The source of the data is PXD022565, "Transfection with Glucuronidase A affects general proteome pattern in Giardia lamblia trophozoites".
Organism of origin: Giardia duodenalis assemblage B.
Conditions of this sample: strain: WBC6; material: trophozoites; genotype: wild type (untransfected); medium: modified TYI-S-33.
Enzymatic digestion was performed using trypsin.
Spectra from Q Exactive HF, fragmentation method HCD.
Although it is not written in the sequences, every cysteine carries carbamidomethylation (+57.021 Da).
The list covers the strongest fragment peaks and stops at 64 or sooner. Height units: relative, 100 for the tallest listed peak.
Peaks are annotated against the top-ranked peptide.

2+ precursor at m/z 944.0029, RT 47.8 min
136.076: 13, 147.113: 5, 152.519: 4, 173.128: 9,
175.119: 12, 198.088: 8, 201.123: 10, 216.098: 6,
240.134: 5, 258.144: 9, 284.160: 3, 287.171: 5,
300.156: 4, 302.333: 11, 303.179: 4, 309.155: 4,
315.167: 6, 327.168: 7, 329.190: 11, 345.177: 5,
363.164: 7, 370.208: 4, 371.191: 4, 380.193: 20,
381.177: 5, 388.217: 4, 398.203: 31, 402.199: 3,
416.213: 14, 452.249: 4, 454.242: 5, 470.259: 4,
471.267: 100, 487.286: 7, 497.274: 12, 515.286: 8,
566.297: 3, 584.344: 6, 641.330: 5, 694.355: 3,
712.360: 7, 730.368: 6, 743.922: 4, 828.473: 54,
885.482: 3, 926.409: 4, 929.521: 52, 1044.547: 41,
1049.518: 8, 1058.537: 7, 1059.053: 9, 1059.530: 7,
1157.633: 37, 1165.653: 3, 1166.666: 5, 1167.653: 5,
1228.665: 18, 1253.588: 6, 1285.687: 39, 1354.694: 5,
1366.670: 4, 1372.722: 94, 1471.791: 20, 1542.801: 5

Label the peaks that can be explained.
175.119	y1+
303.179	y3+
471.267	y5+
828.473	y8+
929.521	y9+
1044.547	y10+
1157.633	y11+
1228.665	y12+
1285.687	y13+
1372.722	y14+
1471.791	y15+
201.123	b2+
258.144	b3+
345.177	b4+
416.213	b5+
515.286	b6+
730.368	b9+
1059.530	b12+
454.242	y5-NH3+
240.134	b3-H2O+
327.168	b4-H2O+
398.203	b5-H2O+
497.274	b6-H2O+
641.330	b8-H2O+
712.360	b9-H2O+
173.128	a2+
388.217	a5+
487.286	a6+
198.088	internal GSA-H2O
216.098	internal GSA
300.156	internal ALD
315.167	internal GSAV

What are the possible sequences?
SLGSAVSGALDTPFIPAGAR [0.99]

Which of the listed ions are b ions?
b2, b3, b4, b5, b6, b9 and b12.

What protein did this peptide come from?
Uncharacterized protein (QR46_0336, A0A132NZW3), residues 1186 to 1205.